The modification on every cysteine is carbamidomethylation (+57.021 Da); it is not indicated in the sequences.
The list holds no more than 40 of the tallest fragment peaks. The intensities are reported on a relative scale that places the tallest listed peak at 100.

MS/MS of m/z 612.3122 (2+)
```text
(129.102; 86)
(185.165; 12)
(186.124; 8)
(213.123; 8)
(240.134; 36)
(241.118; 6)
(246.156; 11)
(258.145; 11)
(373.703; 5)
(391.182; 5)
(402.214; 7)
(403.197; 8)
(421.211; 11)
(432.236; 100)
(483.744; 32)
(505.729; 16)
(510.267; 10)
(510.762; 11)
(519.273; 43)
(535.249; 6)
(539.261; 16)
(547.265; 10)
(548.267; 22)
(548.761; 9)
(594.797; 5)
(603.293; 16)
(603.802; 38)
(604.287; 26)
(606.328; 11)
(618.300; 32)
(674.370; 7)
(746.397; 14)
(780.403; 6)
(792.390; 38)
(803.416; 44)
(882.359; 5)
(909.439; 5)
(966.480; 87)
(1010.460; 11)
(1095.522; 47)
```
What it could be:
1) KEYGKADARW | 99%
Modifications: none
Chemical formula: C55H82N16O16
Calculated mass: 1222.6095 Da
Mass error: +0.3 ppm
Cleavages seen: 8 of 9
Order not fixed by the main ion series: A8-R9
Peak assignments: 432.236 = y3 +ARW | 547.265 = y4 +D | 618.300 = y5 +A | 746.397 = y6 +K | 373.703 = y6 2+ | 803.416 = y7 +G | 402.214 = y7 2+ | 966.480 = y8 +Y | 483.744 = y8 2+ | 1095.522 = y9 +E | 548.267 = y9 2+ | 258.145 = b2 +KE | 421.211 = b3 +Y | 606.328 = b5 +GK | 792.390 = b7 +AD | 510.267 = b9 2+ +AR | 539.261 = y9-H2O 2+ | 240.134 = b2-H2O | 241.118 = b2-NH3 | 403.197 = b3-H2O | 603.802 = parent-NH3 2+ | 186.124 = internal-GK

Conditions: Sample conditions: run type: standard. Fragmentation = HCD. Origin: chemical peptide synthesis.